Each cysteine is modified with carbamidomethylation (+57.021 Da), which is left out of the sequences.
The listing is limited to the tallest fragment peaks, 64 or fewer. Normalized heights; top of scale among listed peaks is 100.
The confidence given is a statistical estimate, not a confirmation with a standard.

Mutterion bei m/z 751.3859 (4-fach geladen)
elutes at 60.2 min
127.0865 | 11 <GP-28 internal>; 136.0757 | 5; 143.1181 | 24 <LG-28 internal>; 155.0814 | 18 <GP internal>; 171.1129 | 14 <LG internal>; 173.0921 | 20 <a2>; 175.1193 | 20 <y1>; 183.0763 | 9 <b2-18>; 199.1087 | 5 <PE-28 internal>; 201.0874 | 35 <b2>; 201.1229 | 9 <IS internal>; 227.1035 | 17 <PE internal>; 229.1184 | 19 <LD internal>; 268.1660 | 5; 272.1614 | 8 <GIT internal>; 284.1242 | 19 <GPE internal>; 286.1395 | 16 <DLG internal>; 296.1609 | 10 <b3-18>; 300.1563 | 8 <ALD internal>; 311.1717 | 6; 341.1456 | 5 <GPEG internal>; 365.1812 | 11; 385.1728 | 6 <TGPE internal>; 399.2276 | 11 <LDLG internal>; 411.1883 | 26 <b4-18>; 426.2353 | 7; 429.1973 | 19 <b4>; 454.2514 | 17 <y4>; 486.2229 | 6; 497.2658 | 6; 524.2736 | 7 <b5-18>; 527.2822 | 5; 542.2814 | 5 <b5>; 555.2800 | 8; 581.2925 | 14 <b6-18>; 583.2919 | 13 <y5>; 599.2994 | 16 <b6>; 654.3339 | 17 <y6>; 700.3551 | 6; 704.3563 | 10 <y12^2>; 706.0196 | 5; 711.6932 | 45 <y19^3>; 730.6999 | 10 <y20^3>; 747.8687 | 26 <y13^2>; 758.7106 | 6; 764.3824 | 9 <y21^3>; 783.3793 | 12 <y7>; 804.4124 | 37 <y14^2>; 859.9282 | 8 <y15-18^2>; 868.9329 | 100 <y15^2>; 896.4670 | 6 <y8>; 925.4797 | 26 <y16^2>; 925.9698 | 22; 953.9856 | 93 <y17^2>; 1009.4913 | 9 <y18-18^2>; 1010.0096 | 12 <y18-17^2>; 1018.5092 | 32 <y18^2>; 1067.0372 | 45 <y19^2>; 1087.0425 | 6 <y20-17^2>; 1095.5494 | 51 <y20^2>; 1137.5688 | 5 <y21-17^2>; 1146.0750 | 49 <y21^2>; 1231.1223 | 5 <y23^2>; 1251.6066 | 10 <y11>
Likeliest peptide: EALDLGITGPEGIEISRPEELEAEAAHR
Assignment confidence: very strong
Could also be: -
Molecular formula: C128H208N36O47
Calculated mass: 3001.4993 Da
Mass error: +5.1 ppm
Explained intensity: 91%
Source protein: Dihydropyrimidinase-related protein 5 (DPYSL5, A0A5F9DL31)
Residues: 302-329
Measured neutral mass: 3001.514 Da
Residues the ladder does not order: E1-A2, L3-D4, P18-E20, A25-H27

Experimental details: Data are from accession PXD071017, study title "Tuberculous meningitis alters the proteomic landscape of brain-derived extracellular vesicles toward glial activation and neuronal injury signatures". Species of origin: Oryctolagus cuniculus. Brain-derived extracellular vesicles were isolated from young rabbits with tuberculous meningitis (Mycobacterium tuberculosis infection) and from age-matched uninfected controls. Label-free proteomics compared the EV protein content between infected and uninfected animals, with 5 animals per group. Sample details: material: brain-derived extracellular vesicles. Peptides were generated by digestion with trypsin. Measured on Orbitrap Exploris 240.